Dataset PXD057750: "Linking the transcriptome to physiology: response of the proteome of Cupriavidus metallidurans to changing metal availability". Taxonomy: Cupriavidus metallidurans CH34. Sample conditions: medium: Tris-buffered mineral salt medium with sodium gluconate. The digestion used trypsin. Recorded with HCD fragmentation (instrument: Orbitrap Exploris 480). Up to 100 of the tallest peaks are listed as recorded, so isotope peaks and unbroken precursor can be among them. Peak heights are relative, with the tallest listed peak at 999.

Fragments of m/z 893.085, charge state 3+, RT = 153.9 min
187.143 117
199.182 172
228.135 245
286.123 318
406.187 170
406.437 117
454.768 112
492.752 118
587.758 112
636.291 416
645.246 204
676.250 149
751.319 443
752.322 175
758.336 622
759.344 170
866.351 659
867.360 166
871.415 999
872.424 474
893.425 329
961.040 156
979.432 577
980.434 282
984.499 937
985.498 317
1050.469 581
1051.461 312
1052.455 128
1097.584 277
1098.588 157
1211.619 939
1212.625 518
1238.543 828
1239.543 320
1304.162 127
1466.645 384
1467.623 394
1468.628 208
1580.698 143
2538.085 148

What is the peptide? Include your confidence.
ERDDEIILLNPMGMALDDMVC(cam)AR (99%)

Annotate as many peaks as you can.
  406.187 y3
  636.291 y5
  751.319 y6
  866.351 y7
  979.432 y8
  1050.469 y9
  1238.543 y11
  1466.645 y13
  645.246 b5
  758.336 b6
  871.415 b7
  984.499 b8
  492.752 b8 2+
  1097.584 b9
  1211.619 b10
  228.135 LN internal
  286.123 PMG internal
  752.322 y6 isotope
  759.344 b6 isotope
  867.360 y7 isotope
  872.424 b7 isotope
  980.434 y8 isotope
  985.498 b8 isotope
  1098.588 b9 isotope
  1212.625 b10 isotope
  1239.543 y11 isotope

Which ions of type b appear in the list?
b5, b6, b7, b8, b9 and b10.

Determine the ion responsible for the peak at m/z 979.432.
Assignment for m/z 979.432: y8, i.e. the last 8 residues (LDDMVCAR), charge 1+.

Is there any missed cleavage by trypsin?
The sequence shows 1: after R2.